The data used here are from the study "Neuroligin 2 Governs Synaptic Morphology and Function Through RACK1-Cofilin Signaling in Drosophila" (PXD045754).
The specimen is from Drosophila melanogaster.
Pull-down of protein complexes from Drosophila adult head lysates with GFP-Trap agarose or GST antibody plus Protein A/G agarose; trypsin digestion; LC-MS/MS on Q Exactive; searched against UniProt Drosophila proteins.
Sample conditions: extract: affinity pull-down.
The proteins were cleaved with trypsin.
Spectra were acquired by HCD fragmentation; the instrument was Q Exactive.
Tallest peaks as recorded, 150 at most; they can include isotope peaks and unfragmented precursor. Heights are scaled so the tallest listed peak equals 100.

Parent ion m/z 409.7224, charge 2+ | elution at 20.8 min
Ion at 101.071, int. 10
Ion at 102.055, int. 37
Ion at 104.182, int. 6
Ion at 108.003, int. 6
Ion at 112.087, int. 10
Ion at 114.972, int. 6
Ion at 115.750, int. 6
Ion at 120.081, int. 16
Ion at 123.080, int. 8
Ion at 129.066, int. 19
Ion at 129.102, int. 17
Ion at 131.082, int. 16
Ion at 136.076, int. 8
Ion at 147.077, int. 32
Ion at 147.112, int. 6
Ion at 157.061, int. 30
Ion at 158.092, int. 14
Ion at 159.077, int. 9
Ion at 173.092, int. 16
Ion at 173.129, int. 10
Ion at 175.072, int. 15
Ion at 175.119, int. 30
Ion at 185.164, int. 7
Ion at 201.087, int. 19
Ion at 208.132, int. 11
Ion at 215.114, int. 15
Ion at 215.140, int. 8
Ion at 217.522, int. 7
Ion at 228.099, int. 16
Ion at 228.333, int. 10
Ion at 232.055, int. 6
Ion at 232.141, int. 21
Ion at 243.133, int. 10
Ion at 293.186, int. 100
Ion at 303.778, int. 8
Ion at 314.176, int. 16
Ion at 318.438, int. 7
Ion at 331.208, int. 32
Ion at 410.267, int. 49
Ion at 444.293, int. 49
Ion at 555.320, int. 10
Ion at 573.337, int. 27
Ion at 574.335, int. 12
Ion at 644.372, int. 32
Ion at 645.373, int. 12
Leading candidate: SSAELVGR
Confidence in the match: 0.99
Alternatives: none found
Modifications: none | Elemental formula: C33H59N11O13 | Calculated monoisotopic mass: 817.4294 Da | Error: +1.1 ppm | Explained intensity: 60% | Cleavages seen: 6 of 7 | Source protein: dihydropyrimidinase (CRMP, D3YE81) | Residues: 266-273 | Precursor neutral mass: 817.430 Da | Order not fixed by the main ion series: none
Fragment matches: immonium E = 102.055 | immonium R-17 = 112.087 | int(SA-28) = 131.082 | a_2 = 147.077 | b_2-18 = 157.061 | y_1-17 = 158.092 | int(SA) = 159.077 | int(AE-28) = 173.092 | b_2 = 175.072 | y_1 = 175.119 | int(AE) = 201.087 | y_2-17 = 215.114 | int(EL-28) = 215.140 | b_3-18 = 228.099 | y_2 = 232.141 | int(EL) = 243.133 | y_6-17^2 = 314.176 | y_3 = 331.208 | y_4 = 444.293 | y_5-18 = 555.320 | y_5 = 573.337 | y_5 isotope = 574.335 | y_6 = 644.372 | y_6 isotope = 645.373